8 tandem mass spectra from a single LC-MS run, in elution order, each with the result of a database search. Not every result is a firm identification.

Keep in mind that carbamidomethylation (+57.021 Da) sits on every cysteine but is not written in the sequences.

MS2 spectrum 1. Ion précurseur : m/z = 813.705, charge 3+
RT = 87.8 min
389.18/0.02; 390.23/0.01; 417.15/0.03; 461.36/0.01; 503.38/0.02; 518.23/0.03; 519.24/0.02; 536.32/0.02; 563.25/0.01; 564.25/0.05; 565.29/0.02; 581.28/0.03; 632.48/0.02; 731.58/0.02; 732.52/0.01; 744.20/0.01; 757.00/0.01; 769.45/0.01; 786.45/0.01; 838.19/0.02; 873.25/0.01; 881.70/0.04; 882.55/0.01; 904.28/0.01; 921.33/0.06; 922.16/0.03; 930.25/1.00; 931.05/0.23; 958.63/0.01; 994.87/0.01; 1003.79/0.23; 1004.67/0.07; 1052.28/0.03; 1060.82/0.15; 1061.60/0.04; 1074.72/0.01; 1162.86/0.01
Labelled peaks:
* 417.15 = b4-NH3
* 564.25 = b5-NH3
* 565.29 = b5-NH3 M+1
* 581.28 = b5
* 731.58 = y6
* 732.52 = y6 M+1
* 881.70 = y15++
* 930.25 = y16++
* 1003.79 = y17++
* 1060.82 = y18++
Match: N(deam)GFNFPSSTFEHDNLVEINEK (70%); or NGFN(deam)FPSSTFEHDNLVEINEK (25%)
Same sequence; the site is what is uncertain.
Organism: Mesomycoplasma hyopneumoniae

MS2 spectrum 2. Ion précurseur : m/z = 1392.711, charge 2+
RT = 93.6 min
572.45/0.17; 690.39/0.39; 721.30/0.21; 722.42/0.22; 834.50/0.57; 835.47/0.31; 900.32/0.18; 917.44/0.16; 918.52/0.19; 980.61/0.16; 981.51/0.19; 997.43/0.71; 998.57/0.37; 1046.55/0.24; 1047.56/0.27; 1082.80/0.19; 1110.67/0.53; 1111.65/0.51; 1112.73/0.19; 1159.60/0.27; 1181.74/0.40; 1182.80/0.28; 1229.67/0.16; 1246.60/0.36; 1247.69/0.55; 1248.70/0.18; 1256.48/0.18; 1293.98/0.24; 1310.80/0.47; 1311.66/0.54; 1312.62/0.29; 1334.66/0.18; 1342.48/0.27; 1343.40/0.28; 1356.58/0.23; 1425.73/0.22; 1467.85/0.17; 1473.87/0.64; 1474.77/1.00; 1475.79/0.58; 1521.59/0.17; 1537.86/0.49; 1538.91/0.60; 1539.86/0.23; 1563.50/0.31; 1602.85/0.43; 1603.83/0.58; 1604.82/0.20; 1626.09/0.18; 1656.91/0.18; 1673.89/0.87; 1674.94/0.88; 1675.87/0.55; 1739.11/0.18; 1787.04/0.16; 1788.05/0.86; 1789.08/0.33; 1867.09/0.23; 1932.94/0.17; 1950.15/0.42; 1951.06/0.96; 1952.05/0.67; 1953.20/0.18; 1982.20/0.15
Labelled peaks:
* 690.39 = y6
* 722.42 = b7
* 917.44 = y8
* 980.61 = b9-H2O
* 981.51 = b9-NH3
* 1046.55 = y9
* 1159.60 = y10
* 1229.67 = y11-NH3
* 1246.60 = y11
* 1311.66 = b12
* 1312.62 = b12 M+1
* 1343.40 = y25++
* 1425.73 = b14
* 1473.87 = y14
* 1538.91 = b15
* 1539.86 = b15 M+1
* 1602.85 = y15
* 1656.91 = y16-NH3
* 1673.89 = y16
* 1674.94 = y16 M+1
* 1739.11 = b17
* 1787.04 = y17
* 1932.94 = y18-NH3
* 1950.15 = y18
Match: VHLDQ(deam)AGIYLAEGGISLENLSQEQAK (55%); or VHLDQAGIYLAEGGISLENLSQEQAK selected as M+1 (25%); or other (20%)
The 1 Da shift has two readings: isotope or deamidation.

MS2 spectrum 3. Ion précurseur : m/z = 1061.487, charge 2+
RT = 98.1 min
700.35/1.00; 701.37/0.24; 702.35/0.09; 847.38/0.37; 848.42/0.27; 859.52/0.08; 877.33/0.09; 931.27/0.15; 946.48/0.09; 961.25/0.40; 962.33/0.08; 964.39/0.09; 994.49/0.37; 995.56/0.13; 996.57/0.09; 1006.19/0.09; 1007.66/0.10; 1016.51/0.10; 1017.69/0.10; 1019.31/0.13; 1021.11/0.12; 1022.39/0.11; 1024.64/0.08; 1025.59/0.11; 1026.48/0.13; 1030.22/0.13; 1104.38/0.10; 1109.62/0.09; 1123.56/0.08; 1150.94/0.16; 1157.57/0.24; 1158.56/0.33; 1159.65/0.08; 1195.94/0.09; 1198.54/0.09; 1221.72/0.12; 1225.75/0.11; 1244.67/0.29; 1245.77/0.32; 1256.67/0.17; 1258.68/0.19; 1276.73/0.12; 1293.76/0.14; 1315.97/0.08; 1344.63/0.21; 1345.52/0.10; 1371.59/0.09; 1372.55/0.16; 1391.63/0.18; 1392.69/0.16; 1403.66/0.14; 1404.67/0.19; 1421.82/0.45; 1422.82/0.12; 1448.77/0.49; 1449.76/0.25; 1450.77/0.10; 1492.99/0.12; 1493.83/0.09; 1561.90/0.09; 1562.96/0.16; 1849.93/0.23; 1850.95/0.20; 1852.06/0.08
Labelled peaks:
* 700.35 = y6
* 701.37 = y6 M+1
* 847.38 = y7
* 859.52 = b9-H2O
* 877.33 = b9
* 946.48 = b10-H2O
* 964.39 = b10
* 994.49 = y8
* 995.56 = y8 M+1
* 1109.62 = b11-H2O
* 1157.57 = y9
* 1244.67 = y10
* 1256.67 = b12-H2O
* 1391.63 = y11
* 1392.69 = y11 M+1
* 1403.66 = b13-H2O
* 1404.67 = b13-NH3
* 1421.82 = b13
* 1422.82 = b13 M+1
* 1448.77 = y12
* 1449.76 = y12 M+1
* 1561.90 = y13
* 1849.93 = b17
* 1850.95 = b17 M+1
Match: GSEASQLGFSYFFPESDPR selected as M+1 (99%)
Share of listed intensity explained: 52% | Bond coverage: 9 of 18 | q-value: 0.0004 | Organism: Mesomycoplasma hyopneumoniae

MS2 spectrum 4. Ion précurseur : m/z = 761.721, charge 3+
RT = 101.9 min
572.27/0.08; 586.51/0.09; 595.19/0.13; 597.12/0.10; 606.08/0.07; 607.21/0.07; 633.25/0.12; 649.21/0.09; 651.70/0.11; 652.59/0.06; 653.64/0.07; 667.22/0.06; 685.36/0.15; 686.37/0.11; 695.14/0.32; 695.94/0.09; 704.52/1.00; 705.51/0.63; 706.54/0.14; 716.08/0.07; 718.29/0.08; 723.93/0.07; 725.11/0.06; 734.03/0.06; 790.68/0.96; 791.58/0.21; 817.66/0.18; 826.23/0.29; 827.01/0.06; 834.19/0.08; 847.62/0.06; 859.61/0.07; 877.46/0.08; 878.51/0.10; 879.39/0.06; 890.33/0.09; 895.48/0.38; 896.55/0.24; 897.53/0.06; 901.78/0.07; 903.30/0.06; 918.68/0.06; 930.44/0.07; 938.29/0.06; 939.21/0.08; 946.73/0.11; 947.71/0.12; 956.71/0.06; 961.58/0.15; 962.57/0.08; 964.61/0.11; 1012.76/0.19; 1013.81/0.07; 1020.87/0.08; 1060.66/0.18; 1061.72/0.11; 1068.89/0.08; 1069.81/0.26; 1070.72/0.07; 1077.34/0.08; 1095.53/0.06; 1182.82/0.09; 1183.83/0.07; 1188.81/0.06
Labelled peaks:
* 595.19 = y10++
* 633.25 = b6
* 651.70 = y11++
* 695.14 = y12++
* 704.52 = y6
* 734.03 = b13++
* 790.68 = b14++
* 817.66 = y7
* 826.23 = y14++
* 877.46 = b8-H2O
* 890.33 = y15++
* 895.48 = b8
* 896.55 = b8 M+1
* 1012.76 = b18++
* 1060.66 = y9
* 1061.72 = y9 M+1
* 1095.53 = b10
* 1188.81 = y10
Match: DSSTNQYVSIQN(deam)QIPSLFLK (65%); or DSSTNQYVSIQNQ(deam)IPSLFLK (30%)
Same sequence; the site is what is uncertain.
Organism: Mesomycoplasma hyopneumoniae

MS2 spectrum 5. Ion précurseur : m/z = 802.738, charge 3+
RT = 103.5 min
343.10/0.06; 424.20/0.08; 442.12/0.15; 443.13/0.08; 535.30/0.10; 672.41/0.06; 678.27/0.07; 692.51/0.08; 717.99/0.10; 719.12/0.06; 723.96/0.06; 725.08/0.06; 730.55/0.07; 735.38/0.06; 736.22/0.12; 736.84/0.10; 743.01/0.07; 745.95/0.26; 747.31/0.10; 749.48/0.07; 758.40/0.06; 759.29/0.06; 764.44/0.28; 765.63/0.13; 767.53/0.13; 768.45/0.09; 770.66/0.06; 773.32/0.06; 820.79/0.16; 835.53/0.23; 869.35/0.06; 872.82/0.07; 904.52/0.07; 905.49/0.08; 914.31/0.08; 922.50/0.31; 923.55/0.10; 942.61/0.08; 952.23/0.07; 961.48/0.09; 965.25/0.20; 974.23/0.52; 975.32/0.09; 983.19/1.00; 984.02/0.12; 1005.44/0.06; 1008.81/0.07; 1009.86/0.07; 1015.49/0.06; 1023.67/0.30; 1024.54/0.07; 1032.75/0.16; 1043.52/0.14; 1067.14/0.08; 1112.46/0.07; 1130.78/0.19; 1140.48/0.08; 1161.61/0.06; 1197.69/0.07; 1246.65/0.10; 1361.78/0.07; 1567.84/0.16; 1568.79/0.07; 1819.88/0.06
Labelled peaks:
* 343.10 = b4
* 424.20 = b5-H2O
* 442.12 = b5
* 535.30 = y4
* 692.51 = b13++
* 743.01 = b14++
* 747.31 = y6-NH3
* 749.48 = b8-H2O
* 764.44 = y6
* 765.63 = y6 M+1
* 767.53 = b8
* 820.79 = y14++
* 835.53 = y7
* 904.52 = y8-H2O
* 905.49 = y8-NH3
* 922.50 = y8
* 923.55 = y8 M+1
* 974.23 = y17-H2O++
* 983.19 = y17++
* 1005.44 = y9-H2O
* 1023.67 = y9
* 1024.54 = y9 M+1
* 1032.75 = y18++
* 1130.78 = b21++
* 1140.48 = b11
* 1197.69 = b12
* 1361.78 = y12-H2O
Match: EGGVVPLDPYLGWTSAN(deam)NFLQK (45%); or EGGVVPLDPYLGWTSANN(deam)FLQK (40%)
Same sequence; the site is what is uncertain.
Organism: Mesomycoplasma hyopneumoniae

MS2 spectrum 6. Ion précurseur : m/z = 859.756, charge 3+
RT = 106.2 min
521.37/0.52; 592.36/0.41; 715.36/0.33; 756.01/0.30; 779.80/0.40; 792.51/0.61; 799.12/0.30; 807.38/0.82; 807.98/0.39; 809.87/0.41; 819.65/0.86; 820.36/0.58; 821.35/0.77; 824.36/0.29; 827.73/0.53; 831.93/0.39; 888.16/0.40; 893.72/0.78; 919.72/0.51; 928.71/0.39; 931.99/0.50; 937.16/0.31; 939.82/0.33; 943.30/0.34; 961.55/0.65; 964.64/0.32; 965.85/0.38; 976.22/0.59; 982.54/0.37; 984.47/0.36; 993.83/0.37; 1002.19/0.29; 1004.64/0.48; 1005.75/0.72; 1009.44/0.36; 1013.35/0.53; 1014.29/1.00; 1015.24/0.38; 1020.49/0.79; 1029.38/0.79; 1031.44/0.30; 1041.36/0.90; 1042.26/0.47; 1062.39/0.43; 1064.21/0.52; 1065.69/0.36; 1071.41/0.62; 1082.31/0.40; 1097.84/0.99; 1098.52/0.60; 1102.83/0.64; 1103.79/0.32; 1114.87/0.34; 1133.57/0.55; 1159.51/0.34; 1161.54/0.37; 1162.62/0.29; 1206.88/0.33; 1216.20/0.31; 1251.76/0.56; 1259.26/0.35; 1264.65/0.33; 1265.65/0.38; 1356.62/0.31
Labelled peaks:
* 521.37 = y4
* 592.36 = y5
* 792.51 = y7
* 807.38 = b17++
* 821.35 = y16++
* 893.72 = b19++
* 928.71 = y19++
* 937.16 = b20++
* 964.64 = y9
* 993.83 = b21++
* 1029.38 = b22++
* 1065.69 = y10
* 1071.41 = y22++
* 1102.83 = b23++
* 1159.51 = b24++
* 1251.76 = b14
Match: FFAAN(deam)GIGASGSGIFNTDGSLAFLNK (65%); or other (35%)

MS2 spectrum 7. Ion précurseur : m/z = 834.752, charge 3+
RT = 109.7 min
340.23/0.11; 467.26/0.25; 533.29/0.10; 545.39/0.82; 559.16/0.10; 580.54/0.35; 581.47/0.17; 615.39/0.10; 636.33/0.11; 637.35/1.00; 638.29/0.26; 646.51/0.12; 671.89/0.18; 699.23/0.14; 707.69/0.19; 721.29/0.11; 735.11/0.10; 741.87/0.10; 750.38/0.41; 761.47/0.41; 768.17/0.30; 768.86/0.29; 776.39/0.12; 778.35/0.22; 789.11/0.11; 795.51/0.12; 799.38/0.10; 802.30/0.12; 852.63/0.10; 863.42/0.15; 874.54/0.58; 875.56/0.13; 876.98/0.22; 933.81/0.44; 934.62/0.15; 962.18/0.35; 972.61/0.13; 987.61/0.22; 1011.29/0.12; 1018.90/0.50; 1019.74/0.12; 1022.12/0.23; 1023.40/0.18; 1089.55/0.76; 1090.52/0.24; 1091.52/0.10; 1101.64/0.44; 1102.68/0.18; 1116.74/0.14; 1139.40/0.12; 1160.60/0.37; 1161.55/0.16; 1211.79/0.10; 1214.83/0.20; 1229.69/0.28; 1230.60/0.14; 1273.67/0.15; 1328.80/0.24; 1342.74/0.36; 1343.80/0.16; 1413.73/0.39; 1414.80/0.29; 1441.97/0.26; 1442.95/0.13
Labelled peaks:
* 467.26 = y3
* 545.39 = y9++
* 615.39 = b12++
* 637.35 = y5
* 638.29 = y5 M+1
* 671.89 = b13++
* 707.69 = b14++
* 750.38 = y6
* 863.42 = y7
* 876.98 = b17++
* 933.81 = b18++
* 962.18 = b19++
* 972.61 = y17++
* 1018.90 = b20++
* 1022.12 = y18++
* 1089.55 = y9
* 1090.52 = y9 M+1
* 1160.60 = y10
* 1161.55 = y10 M+1
* 1229.69 = b12
* 1230.60 = b12 M+1
* 1273.67 = y11
* 1342.74 = b13
* 1343.80 = b13 M+1
* 1413.73 = b14
* 1414.80 = b14 M+1
Match: GVMTAVDN(deam)VNNIIAPEIIGLCCK (50%); or GVMTAVDNVNN(deam)IIAPEIIGLCCK (25%); or GVMTAVDNVN(deam)NIIAPEIIGLCCK (20%)
Same sequence; the site is what is uncertain.
Organism: Mesomycoplasma hyopneumoniae

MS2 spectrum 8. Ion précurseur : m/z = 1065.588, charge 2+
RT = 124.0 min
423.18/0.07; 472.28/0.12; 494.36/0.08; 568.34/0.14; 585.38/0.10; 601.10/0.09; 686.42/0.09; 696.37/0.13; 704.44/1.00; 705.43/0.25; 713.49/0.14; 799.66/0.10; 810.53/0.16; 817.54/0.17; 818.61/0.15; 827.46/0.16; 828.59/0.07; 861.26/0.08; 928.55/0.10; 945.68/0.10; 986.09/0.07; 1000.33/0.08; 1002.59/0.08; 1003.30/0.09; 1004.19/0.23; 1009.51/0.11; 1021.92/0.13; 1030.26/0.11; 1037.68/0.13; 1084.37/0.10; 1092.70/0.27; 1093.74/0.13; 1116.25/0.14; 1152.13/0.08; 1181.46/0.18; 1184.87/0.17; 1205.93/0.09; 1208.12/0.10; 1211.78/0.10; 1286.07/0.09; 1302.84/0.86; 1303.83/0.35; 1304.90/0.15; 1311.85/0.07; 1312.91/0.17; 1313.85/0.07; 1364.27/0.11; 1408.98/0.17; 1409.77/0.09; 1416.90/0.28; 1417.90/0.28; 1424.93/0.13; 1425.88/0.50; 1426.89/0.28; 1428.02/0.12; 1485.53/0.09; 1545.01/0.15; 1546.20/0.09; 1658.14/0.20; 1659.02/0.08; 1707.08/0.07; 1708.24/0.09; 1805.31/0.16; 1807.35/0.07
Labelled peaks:
* 423.18 = y3
* 472.28 = b4
* 494.36 = y4
* 568.34 = b5-NH3
* 585.38 = b5
* 686.42 = y6-H2O
* 696.37 = b6-NH3
* 704.44 = y6
* 705.43 = y6 M+1
* 713.49 = b6
* 799.66 = y7-H2O or a7
* 810.53 = b7-NH3
* 817.54 = y7
* 827.46 = b7
* 828.59 = b7 M+1
* 928.55 = y8-NH3
* 945.68 = y8
* 1037.68 = b9
* 1092.70 = y9
* 1093.74 = y9 M+1
* 1184.87 = b10
* 1205.93 = y10
* 1302.84 = y11
* 1303.83 = y11 M+1
* 1312.91 = b11
* 1313.85 = b11 M+1
* 1416.90 = y12
* 1417.90 = y12 M+1
* 1425.88 = b12
* 1426.89 = b12 M+1
* 1545.01 = y13
* 1546.20 = y13 M+1
* 1658.14 = y14
* 1659.02 = y14 M+1
* 1707.08 = b15
* 1708.24 = b15 M+1
Match: NPLFLQNPIFQIPLAEFK selected as M+1 (85%); or other (15%)
Share of listed intensity explained: 69% | Bond coverage: 11 of 17 | Organism: Mesomycoplasma hyopneumoniae

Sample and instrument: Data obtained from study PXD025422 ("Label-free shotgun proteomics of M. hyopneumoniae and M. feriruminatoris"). Species in the dataset: Mesomycoplasma hyopneumoniae 232 and Mycoplasma feriruminatoris. The sample: strain: 232; material: cells; medium: Hayflick medium without glucose with 0.5% sodium pyruvate; time: 48 h growth. Peptides were generated by digestion with trypsin. MS2 spectra: CID, acquired on LTQ Orbitrap Velos. MS2 resolution: low (0.5 m/z tolerance).